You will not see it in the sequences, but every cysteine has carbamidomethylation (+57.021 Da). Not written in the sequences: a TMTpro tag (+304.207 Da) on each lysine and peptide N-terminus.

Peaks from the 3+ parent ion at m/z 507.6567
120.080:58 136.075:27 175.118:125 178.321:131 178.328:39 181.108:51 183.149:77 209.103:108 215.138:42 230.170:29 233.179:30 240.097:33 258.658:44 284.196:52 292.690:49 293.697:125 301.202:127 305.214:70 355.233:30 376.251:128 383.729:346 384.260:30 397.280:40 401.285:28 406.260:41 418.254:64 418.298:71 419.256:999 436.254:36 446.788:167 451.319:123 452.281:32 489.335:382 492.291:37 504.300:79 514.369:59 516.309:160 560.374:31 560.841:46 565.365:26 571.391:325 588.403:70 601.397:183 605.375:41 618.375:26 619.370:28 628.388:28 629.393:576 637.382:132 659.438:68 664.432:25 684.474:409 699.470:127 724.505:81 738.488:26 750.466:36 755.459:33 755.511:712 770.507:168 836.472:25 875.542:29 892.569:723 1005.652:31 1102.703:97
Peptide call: NPIHAIGLLIR
Match confidence: very strong
Not ruled out: none
Theoretical neutral mass: 1519.9523 Da
Mass error: -2.7 ppm
Matched intensity: 67%
Backbone bonds with an ion: 9 of 10
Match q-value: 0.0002
Organism: Homo sapiens
Neutral mass: 1519.948 Da
Order not fixed by the main ion series: none
Peak identities: 175.118 y_1+, 181.108 internal-HA-CO, 209.103 internal-HA, 284.196 internal-IGL, 305.214 cleaved tag, 355.233 internal-AIGL, 383.729 b_4++, 384.260 y_3-NH3+, 397.280 internal-IGLL, 401.285 y_3+, 419.256 b_1+, 446.788 y_8++, 504.300 b_7++, 514.369 y_4+, 516.309 b_2+, 560.841 b_8++, 571.391 y_5+, 601.397 a_3+, 629.393 b_3+, 684.474 y_6+, 738.488 y_7-NH3+, 755.511 y_7+, 875.542 y_8-NH3+, 892.569 y_8+, 1005.652 y_9+, 1102.703 y_10+

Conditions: Sample from Homo sapiens. Cells lysed in SDC/SLS phase-transfer buffer, reduced, alkylated, Lys-C/trypsin digested, TMTpro 18-plex labelled, pooled, high-pH reversed-phase fractionated into 8 fractions; nano-LC C18 50 min gradient, Orbitrap Fusion Lumos DDA HCD MS2. Sample conditions: strain: SK-N-BE(2)C; material: cells; medium: DMEM with 10% fetal bovine serum; mixed conditions: Regorafenib vs DMSO vehicle, DHODH shRNA knockdown vs LacZ control; fraction: fraction 7. Proteins were subjected to digestion with trypsin. Tandem mass spectra were obtained on Orbitrap Fusion Lumos by means of HCD fragmentation.